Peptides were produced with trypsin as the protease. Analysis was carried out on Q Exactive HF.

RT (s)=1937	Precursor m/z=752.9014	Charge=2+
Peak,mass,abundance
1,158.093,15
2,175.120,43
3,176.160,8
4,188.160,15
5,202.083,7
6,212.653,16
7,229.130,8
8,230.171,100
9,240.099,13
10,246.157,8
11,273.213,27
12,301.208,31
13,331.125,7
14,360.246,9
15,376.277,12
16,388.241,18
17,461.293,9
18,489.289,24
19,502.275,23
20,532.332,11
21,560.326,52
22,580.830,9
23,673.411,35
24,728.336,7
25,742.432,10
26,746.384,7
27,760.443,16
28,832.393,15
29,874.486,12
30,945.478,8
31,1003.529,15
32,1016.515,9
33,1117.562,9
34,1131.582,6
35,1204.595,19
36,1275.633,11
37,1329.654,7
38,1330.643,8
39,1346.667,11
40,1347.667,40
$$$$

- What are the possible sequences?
  [TMT6plex]-ASTALSNEQQAR
Confidence in the match: 99%
Competing matches: nothing close

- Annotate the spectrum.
  158.093 (y1-17), 175.120 (y1), 202.083 (internal SN), 229.130 (y2-17), 230.171 (tag ion), 246.157 (y2), 273.213 (a1), 301.208 (b1), 331.125 (internal SNE), 360.246 (a2), 388.241 (b2), 461.293 (a3), 489.289 (b3), 502.275 (y4), 532.332 (a4), 560.326 (b4), 673.411 (b5), 728.336 (y6-17), 742.432 (b6-18), 760.443 (b6), 832.393 (y7), 874.486 (b7), 945.478 (y8), 1003.529 (b8), 1016.515 (y9), 1117.562 (y10), 1131.582 (b9), 1204.595 (y11)